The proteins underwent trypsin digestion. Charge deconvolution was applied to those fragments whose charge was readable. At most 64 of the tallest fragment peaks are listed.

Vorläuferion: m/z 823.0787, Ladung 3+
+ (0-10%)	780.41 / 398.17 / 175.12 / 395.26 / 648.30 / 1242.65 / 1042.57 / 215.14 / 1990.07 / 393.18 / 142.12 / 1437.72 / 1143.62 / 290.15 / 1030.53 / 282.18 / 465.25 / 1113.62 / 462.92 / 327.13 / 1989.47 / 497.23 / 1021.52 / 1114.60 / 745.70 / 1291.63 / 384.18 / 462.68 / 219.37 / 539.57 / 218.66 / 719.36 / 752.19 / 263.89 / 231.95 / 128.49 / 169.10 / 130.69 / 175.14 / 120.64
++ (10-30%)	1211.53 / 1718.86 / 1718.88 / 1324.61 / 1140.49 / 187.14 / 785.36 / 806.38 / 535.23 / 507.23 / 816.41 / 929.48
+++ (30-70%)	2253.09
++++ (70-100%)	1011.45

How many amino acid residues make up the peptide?
22 residues.

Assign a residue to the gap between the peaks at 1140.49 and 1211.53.
Taking the difference yields 71.04, in agreement with alanine (A), residue mass 71.04.

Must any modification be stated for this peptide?
No reportable modification.

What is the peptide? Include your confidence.
ITPDNAHPALLLAEPEHTQEDR (almost certain, 99%)

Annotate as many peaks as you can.
1011.45 y8, 2253.09 y20, 1211.53 y10, 1718.88 y15, 1324.61 y11, 1140.49 y9, 187.14 a2, 785.36 y6, 535.23 int(PDNAH), 398.17 int(PDNA), 175.12 y1, 395.26 int(PALL), 648.30 y5, 215.14 b2, 393.18 y6++, 1437.72 y12, 1143.62 b11, 290.15 y2, 1030.53 b10, 282.18 int(PAL), 327.13 int(PDN), 497.23 y8-H2O++, 384.18 y6-H2O++, 719.36 y12++, 169.10 int(PA)